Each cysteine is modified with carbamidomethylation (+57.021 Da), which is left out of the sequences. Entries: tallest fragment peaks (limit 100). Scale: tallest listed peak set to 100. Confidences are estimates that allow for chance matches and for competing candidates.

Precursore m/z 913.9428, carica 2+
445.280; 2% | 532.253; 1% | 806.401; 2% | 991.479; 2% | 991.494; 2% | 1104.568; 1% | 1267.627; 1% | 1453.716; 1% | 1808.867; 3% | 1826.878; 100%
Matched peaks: 445.280 y4, 991.494 y9, 1104.568 y10 +L, 1267.627 y11 +Y, 1453.716 y12 +W, 806.401 y14^2 +TG, 1826.878 parent
Top hit: SQTGWYLGMDKDGQLK, strong, 90%
Modified residues: none
Formula: C80H123N21O26S
Mass error: +2.3 ppm
Intensity explained: 95%
Cleavages seen: 6 of 15
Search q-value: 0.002
Protein match: Tail fiber protein (A0A6M4B7C7)
Precursor neutral mass: 1825.871 Da

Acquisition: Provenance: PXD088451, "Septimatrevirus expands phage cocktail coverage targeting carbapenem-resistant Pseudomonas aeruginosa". Digestion of the proteins employed trypsin. Mass spectrometer: timsTOF HT.